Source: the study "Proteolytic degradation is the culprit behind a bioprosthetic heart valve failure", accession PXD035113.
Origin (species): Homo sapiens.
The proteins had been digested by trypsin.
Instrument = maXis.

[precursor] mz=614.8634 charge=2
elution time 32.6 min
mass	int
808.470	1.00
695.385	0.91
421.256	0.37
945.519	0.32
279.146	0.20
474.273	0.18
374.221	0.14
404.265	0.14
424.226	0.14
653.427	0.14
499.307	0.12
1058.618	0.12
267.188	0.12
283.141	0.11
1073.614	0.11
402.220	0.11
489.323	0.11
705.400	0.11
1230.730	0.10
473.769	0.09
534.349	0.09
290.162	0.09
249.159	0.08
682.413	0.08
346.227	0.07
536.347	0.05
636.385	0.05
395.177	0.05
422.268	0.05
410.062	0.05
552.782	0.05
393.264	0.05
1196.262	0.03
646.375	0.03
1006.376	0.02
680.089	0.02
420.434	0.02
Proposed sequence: GLLHIFYIPR [90%]
PTMs: none
Mass error: -0.5 ppm
Explained intensity: 54%
Bonds covered: 4 of 9
Protein: Lymphocyte antigen 96 (LY96, Q9Y6Y9)
Protein positions: 59-68
Taxon: Homo sapiens
Stretches of unproven order: G1-L2, F6-R10
Assignments: 695.385 [y5], 808.470 [y6], 945.519 [y7], 1058.618 [y8], 421.256 [b4], 534.349 [b5], 424.226 [int. IFY]